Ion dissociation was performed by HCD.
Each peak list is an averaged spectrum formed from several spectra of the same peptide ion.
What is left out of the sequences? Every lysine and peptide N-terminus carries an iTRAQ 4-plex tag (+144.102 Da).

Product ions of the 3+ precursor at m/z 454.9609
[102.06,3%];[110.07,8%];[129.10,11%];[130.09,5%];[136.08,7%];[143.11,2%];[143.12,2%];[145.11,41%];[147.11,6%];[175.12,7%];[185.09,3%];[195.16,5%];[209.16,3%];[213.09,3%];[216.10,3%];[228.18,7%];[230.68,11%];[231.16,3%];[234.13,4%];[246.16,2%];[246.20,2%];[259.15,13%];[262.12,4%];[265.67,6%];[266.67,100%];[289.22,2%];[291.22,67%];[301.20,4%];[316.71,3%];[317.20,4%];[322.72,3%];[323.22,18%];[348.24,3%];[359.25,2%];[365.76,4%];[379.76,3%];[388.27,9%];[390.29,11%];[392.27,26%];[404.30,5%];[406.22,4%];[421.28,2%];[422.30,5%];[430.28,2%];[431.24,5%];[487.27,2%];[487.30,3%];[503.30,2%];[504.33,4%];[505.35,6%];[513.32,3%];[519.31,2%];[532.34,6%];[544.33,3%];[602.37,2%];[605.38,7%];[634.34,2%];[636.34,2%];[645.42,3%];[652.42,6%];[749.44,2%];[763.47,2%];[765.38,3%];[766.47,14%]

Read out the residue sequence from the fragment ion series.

With m/z 454.9609 and charge 3+, the precursor has a neutral mass of 1361.861 Da.

We read the y series from the C-terminus, starting from water plus a proton (19.018):
y1 291.22: +272.20 = K(+144.10)
y2 390.29: +99.07 = V
y3 504.33: +114.04 = N
y4 605.38: +101.05 = T
Going from the last y ion to the whole peptide (MH+): 757.49 = a gap of unknown composition

Beginning at a proton (1.007), read the b ions from the N-terminus:
b2 532.34: +531.33 = a gap that fits D + K(+144.10), after taking off the terminal +144.10 (order open)
b3 645.42: +113.08 = L/I

From b 645.42, y 605.38 and the neutral mass: 113.08 = L/I

Sequence with mass gaps: {531.33}LLTNVK. L is written for L/I.

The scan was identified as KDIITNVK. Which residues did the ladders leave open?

531.33 Da is [iTRAQ4plex]-K[iTRAQ4plex]D, whose residues add up to 531.326.
Total: 1361.861 Da calculated, 1361.861 Da from the precursor.

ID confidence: 99%
Fragment ions: [(291.22, "y1"), (390.29, "y2"), (504.33, "y3"), (605.38, "y4"), (209.16, "b1^2+"), (532.34, "b2"), (266.67, "b2^2+"), (645.42, "b3"), (323.22, "b3^2+"), (379.76, "b4^2+"), (430.28, "b5^2+"), (487.30, "b6^2+"), (421.28, "b5-H2O^2+"), (216.10, "int. TN"), (145.11, "cleaved tag")]